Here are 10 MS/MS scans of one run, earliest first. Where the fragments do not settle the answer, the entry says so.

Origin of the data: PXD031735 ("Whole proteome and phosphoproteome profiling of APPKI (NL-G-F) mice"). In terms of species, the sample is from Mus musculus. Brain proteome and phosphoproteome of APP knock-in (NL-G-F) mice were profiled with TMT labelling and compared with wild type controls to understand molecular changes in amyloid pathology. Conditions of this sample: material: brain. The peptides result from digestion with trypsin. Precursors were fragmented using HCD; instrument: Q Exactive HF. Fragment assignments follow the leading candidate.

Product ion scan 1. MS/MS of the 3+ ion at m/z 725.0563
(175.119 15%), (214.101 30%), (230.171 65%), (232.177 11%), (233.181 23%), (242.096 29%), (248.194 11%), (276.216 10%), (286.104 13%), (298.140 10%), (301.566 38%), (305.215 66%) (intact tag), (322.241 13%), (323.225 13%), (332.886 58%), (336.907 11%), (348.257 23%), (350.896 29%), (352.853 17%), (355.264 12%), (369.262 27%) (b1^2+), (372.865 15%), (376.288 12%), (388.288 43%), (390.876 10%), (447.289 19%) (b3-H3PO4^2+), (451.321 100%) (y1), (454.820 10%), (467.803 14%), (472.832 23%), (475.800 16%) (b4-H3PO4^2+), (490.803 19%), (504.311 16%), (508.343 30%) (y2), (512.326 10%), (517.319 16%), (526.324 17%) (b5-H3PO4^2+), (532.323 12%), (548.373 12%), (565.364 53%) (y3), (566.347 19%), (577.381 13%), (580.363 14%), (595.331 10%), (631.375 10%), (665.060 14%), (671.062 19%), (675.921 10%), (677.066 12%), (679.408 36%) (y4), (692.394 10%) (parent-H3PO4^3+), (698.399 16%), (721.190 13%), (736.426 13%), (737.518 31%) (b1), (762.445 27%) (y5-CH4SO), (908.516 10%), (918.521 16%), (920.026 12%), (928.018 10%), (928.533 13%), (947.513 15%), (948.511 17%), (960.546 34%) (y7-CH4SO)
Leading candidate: [+304.2071]-K[+304.2071]SS[+79.9663]GTPTM[+15.9949]NGGK[+304.2071]
Chance of being right: 0.80
Lower-ranked matches: [+304.2071]-K[+304.2071]S[+79.9663]SGTPTM[+15.9949]NGGK[+304.2071] (0.15)
Same sequence; the site is what is uncertain.
Taxon: Mus musculus
Measured neutral mass: 2172.147 Da

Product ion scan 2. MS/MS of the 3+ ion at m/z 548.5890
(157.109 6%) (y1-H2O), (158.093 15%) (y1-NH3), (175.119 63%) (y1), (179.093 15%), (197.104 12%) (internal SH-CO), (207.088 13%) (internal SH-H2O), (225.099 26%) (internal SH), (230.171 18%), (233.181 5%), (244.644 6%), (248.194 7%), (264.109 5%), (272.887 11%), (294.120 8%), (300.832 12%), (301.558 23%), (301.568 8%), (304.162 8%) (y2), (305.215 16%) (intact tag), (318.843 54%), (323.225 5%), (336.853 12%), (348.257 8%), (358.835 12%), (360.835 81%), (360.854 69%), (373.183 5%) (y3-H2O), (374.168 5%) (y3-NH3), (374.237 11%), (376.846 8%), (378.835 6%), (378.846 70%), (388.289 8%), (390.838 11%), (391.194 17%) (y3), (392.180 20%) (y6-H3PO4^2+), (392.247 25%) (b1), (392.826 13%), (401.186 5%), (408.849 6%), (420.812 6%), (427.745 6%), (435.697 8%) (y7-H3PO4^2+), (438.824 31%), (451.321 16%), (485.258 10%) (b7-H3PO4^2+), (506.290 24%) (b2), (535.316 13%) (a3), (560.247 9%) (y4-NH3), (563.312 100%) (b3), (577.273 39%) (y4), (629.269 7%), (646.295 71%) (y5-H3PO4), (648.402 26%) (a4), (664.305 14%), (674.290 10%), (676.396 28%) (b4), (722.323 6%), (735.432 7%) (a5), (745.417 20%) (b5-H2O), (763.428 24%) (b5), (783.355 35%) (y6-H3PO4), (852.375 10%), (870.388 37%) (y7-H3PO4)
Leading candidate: [+304.2071]-SNGLSHS[+79.9663]WSER
Chance of being right: 0.95
Modifications: a TMTpro tag on the N-terminus and phosphorylation on S7
Theoretical neutral mass: 1642.7425 Da
Precursor mass error: +1.6 ppm
Backbone bonds with an ion: 9 of 10
Taxon: Mus musculus
Measured neutral mass: 1642.745 Da

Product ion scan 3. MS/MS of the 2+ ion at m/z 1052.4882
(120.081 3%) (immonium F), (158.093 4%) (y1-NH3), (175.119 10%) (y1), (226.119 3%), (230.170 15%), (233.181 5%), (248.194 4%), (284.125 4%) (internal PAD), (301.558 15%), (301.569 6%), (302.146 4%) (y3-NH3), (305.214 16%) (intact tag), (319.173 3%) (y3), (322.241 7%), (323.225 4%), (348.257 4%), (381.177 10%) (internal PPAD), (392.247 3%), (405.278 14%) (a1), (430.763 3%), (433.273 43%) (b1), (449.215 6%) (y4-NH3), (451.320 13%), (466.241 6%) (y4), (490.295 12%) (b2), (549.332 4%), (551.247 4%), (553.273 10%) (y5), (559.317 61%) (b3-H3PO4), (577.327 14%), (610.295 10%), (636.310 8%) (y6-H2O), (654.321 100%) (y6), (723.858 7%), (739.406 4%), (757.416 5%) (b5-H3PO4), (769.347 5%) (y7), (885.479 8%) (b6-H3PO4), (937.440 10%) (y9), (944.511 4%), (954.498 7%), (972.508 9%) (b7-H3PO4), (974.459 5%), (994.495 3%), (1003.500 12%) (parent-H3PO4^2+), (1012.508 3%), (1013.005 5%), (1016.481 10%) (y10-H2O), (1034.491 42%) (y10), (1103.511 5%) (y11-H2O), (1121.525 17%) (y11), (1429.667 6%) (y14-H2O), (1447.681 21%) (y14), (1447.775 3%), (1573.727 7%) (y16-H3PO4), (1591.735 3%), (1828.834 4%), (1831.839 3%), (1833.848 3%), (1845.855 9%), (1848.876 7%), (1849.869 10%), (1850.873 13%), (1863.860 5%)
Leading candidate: [+304.2071]-QGS[+79.9663]PTQSPPADTSFGSR
Chance of being right: 0.85
Lower-ranked matches: [+304.2071]-QGSPT[+79.9663]QSPPADTSFGSR (0.05)
Same sequence; the site is what is uncertain.
Modifications: a TMTpro tag on the N-terminus and phosphorylation on S3
Theoretical neutral mass: 2102.9595 Da
Precursor mass error: +1.1 ppm
Backbone bonds with an ion: 12 of 16
Taxon: Mus musculus
Measured neutral mass: 2102.962 Da

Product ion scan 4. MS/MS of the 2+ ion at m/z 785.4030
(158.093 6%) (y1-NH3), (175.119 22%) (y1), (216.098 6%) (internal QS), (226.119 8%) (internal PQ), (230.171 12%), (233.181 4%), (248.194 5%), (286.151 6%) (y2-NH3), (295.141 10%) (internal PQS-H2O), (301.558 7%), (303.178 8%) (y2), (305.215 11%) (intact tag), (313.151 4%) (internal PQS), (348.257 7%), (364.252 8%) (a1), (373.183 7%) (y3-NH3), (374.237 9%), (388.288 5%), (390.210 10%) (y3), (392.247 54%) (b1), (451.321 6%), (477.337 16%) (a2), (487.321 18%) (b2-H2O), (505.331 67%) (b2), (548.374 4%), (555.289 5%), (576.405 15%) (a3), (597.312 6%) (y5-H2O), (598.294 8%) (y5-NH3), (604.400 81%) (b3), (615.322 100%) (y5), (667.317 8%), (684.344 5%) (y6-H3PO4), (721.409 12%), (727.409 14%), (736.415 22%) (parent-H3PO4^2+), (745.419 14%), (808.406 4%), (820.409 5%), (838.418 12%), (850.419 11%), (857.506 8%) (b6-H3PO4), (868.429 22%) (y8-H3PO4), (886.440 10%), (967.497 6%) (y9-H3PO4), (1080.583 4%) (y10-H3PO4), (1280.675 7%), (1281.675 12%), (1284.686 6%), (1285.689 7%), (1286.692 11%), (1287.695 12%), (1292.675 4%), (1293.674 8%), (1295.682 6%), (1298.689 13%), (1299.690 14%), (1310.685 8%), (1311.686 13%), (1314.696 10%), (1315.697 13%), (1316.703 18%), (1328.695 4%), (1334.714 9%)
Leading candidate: [+304.2071]-SIVPSS[+79.9663]PQSQR
Chance of being right: 0.95
Modifications: a TMTpro tag on the N-terminus and phosphorylation on S6
Theoretical neutral mass: 1568.7884 Da
Precursor mass error: +1.9 ppm
Backbone bonds with an ion: 7 of 10
Taxon: Mus musculus
Measured neutral mass: 1568.791 Da

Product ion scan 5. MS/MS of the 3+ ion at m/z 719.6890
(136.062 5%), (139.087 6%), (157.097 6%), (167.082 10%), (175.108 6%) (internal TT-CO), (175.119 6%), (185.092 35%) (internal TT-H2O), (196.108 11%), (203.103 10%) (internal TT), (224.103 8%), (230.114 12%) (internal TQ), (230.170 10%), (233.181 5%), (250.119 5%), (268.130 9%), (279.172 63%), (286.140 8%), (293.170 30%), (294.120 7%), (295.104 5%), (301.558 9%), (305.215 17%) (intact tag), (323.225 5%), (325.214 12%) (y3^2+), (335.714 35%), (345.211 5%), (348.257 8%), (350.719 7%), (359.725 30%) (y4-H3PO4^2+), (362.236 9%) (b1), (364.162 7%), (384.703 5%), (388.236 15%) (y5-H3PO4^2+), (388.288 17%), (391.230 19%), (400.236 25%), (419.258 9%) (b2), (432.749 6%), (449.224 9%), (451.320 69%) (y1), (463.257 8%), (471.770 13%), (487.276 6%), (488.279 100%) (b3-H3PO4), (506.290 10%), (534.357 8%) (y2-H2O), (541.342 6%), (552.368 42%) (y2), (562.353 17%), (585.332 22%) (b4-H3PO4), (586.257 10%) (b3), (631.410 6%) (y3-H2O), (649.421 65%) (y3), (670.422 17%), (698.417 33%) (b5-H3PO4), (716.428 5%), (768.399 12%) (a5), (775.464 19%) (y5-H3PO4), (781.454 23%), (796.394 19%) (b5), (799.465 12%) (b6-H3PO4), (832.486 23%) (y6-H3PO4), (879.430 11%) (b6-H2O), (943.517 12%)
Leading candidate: [+304.2071]-GGS[+79.9663]PLTTTQGGS[+79.9663]PTK[+304.2071]
Chance of being right: 0.99
Modifications: a TMTpro tag on the N-terminus, phosphorylation on S3, phosphorylation on S12 and a TMTpro tag on K15
Theoretical neutral mass: 2156.0413 Da
Precursor mass error: +1.8 ppm
Backbone bonds with an ion: 7 of 14
Taxon: Mus musculus
Measured neutral mass: 2156.045 Da

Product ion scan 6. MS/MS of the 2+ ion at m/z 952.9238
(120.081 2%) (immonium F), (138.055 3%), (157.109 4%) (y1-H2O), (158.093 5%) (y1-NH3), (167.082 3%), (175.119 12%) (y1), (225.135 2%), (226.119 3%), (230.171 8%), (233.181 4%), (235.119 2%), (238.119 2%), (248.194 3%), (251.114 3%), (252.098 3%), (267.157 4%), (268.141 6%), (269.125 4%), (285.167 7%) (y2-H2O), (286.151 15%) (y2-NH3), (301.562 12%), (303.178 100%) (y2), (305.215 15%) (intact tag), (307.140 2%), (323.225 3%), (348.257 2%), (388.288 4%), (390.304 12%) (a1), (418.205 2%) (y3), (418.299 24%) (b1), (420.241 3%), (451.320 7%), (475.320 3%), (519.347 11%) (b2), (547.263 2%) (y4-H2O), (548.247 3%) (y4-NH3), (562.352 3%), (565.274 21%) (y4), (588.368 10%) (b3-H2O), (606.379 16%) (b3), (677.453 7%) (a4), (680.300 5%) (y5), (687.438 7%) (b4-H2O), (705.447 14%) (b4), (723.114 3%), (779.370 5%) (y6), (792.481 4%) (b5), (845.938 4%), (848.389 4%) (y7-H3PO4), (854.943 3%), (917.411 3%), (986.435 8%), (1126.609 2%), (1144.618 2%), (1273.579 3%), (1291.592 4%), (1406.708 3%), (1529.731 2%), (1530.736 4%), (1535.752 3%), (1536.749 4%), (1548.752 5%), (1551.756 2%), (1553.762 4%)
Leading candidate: [+304.2071]-LTSVSS[+79.9663]S[+79.9663]VDFDQR
Chance of being right: 0.98
Modifications: a TMTpro tag on the N-terminus, phosphorylation on S6 and phosphorylation on S7
Theoretical neutral mass: 1903.8290 Da
Precursor mass error: +2.1 ppm
Backbone bonds with an ion: 11 of 12
Taxon: Mus musculus
Measured neutral mass: 1903.833 Da

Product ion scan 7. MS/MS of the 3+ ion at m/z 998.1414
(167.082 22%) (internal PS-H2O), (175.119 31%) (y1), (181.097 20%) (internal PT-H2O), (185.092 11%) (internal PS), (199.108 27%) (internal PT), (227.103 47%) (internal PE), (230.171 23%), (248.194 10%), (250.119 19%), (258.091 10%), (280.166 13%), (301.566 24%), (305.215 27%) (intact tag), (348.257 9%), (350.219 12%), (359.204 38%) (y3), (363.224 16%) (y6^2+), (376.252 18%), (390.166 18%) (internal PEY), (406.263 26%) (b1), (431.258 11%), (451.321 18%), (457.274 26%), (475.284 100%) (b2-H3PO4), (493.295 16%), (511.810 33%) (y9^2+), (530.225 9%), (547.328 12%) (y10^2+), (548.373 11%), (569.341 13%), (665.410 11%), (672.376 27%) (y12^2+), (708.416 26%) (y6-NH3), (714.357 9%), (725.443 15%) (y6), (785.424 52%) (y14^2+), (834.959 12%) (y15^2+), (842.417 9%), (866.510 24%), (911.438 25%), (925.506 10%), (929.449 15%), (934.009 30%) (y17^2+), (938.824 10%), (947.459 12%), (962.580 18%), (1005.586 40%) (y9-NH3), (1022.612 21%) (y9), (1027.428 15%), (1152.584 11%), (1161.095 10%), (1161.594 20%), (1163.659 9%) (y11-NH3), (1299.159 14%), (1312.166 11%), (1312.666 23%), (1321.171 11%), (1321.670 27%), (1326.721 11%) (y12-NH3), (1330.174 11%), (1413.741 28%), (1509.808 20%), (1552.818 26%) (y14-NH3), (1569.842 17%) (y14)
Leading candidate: [+304.2071]-TS[+79.9663]PC[+58.0055]QS[+79.9663]PTVPEYSAPSLPIRPSR
Chance of being right: 0.85
Taxon: Mus musculus
Measured neutral mass: 2991.402 Da

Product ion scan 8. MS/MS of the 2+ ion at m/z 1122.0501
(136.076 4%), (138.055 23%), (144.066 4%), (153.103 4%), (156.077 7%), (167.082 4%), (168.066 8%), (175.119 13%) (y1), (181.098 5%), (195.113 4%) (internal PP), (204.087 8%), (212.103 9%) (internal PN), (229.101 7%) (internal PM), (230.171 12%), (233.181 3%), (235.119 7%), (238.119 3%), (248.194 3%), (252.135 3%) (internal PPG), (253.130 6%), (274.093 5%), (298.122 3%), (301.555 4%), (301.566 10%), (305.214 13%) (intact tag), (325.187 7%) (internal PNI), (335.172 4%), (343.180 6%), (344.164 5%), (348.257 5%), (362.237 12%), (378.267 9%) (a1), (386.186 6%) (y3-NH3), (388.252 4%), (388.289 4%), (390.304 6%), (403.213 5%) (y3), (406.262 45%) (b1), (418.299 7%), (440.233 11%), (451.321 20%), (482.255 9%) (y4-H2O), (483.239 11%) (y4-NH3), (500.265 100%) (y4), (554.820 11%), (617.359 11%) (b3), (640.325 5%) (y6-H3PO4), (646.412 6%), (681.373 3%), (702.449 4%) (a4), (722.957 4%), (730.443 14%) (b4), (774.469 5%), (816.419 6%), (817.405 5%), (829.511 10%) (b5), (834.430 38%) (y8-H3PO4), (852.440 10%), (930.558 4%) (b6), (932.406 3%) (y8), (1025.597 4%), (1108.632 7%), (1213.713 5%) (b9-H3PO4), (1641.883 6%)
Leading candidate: [+304.2071]-TPNIVTTVT[+79.9663]PPGT[+79.9663]PPMR
Chance of being right: 0.65
Lower-ranked matches: [+304.2071]-TPNIVTT[+79.9663]VTPPGT[+79.9663]PPMR (0.30)
Same sequence; the site is what is uncertain.
Taxon: Mus musculus
Measured neutral mass: 2242.086 Da

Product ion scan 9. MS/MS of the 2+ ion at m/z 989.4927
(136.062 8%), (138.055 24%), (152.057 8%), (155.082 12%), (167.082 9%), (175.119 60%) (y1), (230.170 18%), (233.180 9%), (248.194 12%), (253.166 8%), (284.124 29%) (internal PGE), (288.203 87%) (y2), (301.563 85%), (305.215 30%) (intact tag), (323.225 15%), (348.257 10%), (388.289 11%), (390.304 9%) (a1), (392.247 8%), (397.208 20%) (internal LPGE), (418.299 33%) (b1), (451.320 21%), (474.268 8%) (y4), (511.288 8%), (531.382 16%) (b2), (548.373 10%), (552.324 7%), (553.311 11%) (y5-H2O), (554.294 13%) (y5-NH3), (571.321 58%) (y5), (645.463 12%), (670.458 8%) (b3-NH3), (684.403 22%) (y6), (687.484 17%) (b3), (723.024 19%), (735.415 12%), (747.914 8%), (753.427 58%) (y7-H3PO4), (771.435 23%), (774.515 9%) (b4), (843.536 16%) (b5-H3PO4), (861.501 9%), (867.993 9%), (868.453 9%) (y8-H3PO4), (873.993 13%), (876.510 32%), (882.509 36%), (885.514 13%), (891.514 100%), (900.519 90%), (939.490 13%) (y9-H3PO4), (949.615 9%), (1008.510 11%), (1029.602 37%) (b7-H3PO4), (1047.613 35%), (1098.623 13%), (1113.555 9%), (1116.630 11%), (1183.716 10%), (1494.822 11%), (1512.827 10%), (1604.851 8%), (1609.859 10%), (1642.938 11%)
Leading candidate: [+304.2071]-LLRSS[+79.9663]ADS[+79.9663]LPGELR
Chance of being right: 0.95
Modifications: a TMTpro tag on the N-terminus, phosphorylation on S5 and phosphorylation on S8
Theoretical neutral mass: 1976.9658 Da
Precursor mass error: +2.5 ppm
Backbone bonds with an ion: 9 of 13
Taxon: Mus musculus
Measured neutral mass: 1976.971 Da

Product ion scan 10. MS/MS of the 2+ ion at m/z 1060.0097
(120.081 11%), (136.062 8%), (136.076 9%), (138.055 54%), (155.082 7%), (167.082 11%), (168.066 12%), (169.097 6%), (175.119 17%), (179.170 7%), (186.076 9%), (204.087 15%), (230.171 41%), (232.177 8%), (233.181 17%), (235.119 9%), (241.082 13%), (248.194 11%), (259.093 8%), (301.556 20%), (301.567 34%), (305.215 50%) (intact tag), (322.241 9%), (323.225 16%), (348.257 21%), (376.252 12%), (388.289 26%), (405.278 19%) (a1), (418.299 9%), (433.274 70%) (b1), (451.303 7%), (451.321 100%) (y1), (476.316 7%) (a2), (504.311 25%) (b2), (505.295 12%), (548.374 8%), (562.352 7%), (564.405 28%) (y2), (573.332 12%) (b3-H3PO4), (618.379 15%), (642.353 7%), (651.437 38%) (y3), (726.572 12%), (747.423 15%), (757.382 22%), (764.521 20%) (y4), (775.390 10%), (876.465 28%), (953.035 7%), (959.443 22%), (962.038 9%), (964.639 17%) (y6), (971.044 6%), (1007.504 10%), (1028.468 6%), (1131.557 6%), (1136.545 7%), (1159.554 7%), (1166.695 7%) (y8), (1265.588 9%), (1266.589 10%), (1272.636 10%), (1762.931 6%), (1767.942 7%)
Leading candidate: [+304.2071]-QAS[+79.9663]S[+79.9663]DSDSILSLK[+304.2071]
Chance of being right: 0.50
Lower-ranked matches: [+304.2071]-QAS[+79.9663]SDS[+79.9663]DSILSLK[+304.2071] (0.30); [+304.2071]-QASS[+79.9663]DS[+79.9663]DSILSLK[+304.2071] (0.10)
Same sequence; the site is what is uncertain.
Taxon: Mus musculus
Measured neutral mass: 2118.005 Da